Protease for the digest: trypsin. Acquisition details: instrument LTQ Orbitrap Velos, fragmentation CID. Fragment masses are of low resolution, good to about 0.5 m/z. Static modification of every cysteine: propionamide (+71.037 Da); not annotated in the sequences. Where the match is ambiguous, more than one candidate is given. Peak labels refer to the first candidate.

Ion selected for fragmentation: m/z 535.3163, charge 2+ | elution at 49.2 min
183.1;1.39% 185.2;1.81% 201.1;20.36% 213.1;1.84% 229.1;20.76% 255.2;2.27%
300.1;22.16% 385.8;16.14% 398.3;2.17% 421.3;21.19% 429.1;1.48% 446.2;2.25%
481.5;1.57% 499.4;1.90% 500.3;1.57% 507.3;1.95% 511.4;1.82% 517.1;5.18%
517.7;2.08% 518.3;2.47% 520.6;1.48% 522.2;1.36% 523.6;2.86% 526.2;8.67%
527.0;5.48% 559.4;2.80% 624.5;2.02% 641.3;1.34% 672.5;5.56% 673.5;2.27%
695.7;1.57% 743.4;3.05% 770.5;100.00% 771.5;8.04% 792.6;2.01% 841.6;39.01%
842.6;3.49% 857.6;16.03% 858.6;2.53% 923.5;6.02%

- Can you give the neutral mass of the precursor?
  Applying (m/z − 1.00728) × 2 yields 1068.618 Da.

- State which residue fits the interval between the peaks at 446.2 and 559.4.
  A gap of 113.2 fits leucine or isoleucine (L/I), residue mass 113.1.

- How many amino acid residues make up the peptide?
  Its length is 10 residues.

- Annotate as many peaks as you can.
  {"770.5": "y7+", "841.6": "y8+", "300.1": "b3+", "421.3": "y8++", "229.1": "b2+", "201.1": "a2+", "385.8": "y7++", "526.2": "prec-H2O++", "771.5": "y7+ isotope", "923.5": "b9+", "842.6": "y8+ isotope", "559.4": "y5+", "446.2": "y4+", "624.5": "b6+"}

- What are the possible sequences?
  DLAPNLSLVK (confidence 0.99)

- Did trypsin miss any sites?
  No missed sites.

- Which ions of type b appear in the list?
  b2, b3, b6 and b9.

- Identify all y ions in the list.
  y4, y5, y7 and y8.